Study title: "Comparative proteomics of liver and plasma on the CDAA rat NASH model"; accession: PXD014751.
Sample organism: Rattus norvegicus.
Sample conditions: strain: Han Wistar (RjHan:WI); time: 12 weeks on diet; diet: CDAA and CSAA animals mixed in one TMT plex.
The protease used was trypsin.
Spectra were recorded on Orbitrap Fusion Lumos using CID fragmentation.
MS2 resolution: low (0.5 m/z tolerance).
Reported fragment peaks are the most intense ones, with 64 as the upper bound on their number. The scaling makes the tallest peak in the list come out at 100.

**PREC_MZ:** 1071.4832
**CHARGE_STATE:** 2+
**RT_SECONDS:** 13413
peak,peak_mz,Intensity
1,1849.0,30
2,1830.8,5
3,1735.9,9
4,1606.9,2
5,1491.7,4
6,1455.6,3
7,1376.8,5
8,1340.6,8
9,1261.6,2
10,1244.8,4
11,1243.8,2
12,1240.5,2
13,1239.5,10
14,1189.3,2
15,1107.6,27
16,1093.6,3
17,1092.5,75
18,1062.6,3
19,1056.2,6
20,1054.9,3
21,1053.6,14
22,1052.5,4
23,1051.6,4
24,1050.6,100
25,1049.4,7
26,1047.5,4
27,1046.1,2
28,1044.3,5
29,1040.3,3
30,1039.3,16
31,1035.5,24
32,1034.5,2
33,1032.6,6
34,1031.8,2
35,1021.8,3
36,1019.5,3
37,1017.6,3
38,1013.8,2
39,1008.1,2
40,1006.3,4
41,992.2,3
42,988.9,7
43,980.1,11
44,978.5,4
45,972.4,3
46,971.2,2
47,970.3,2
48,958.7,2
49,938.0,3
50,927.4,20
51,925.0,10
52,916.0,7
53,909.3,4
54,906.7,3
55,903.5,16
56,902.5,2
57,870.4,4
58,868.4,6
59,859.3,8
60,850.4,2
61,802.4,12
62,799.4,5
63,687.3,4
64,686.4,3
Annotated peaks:
y9	1035.5
y10 +G	1092.5
y11 +F	1239.5
y12 +T	1340.6
y13 +D	1455.6
b4	687.3
b5 +D	802.4
b6 +T	903.5
b7 +F	1050.6
b8 +G	1107.6
b10 +PG	1261.6
b11 +D	1376.8
b12 +D	1491.7
b13 +D	1606.9
b14 +E	1735.9
b15 +I	1849.0
b7-18	1032.6
b10-18	1243.8
b15-18	1830.8
p-18^2	1062.6
b7 iso1	1051.6
y10 iso1	1093.6
y11 iso1	1240.5
Best candidate: (+229.16)-INETDTFGPGDDDEIQF
Chance of being right: 99%
Chemical formula: C90[13C]4H137N20[15N]O36
Theoretical neutral mass: 2140.9640 Da
Error: -5.7 ppm
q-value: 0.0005
Cleavage: one end was not made by the enzyme
Stretches of unproven order: I1-T4, P9-G10, Q16-F17